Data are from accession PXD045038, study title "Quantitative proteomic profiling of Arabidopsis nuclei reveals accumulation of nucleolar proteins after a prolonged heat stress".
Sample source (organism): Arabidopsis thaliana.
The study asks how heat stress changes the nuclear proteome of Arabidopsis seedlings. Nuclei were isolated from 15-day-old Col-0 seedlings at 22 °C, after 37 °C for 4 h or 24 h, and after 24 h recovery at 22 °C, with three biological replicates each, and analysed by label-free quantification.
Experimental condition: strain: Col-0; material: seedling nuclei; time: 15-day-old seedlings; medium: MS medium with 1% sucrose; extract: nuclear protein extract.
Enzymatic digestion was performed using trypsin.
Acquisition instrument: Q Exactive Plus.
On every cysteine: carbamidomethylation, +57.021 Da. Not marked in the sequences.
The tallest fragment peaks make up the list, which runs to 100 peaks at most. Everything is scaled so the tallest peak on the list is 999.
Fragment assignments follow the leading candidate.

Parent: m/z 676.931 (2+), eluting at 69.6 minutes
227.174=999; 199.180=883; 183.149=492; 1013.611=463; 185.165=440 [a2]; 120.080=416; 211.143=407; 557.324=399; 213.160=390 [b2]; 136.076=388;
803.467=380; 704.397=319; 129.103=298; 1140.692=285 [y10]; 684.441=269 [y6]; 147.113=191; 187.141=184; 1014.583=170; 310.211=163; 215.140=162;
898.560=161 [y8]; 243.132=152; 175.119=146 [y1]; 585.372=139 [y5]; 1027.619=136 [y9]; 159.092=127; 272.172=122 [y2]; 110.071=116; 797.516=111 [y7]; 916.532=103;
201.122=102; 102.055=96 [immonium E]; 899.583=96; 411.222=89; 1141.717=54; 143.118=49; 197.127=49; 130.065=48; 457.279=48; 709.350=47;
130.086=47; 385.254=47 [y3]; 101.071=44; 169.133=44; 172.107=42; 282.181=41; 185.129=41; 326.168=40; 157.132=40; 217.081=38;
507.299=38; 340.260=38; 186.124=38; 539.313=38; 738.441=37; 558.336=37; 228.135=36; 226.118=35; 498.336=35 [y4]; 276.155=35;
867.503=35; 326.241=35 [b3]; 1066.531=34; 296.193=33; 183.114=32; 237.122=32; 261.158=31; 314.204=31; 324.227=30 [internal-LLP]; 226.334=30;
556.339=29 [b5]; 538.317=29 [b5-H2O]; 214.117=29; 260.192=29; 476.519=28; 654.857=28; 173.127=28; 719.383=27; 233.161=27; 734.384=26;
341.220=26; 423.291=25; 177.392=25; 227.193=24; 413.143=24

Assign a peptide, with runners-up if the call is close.
VILETIVSLLPR
Conf.: 0.99

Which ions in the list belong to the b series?
b2, b3 and b5.

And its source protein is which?
BTB/POZ domain-containing protein SR1IP1 (SR1IP1, Q66GP0), residues 267 to 278; the same sequence is also encoded elsewhere (other genes: 1).

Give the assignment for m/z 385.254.
Ion: y3. m/z: 385.254. Corresponds to the last 3 residues (LPR), charge 1+.

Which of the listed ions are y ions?
y1, y2, y3, y4, y5, y6, y7, y8, y9 and y10.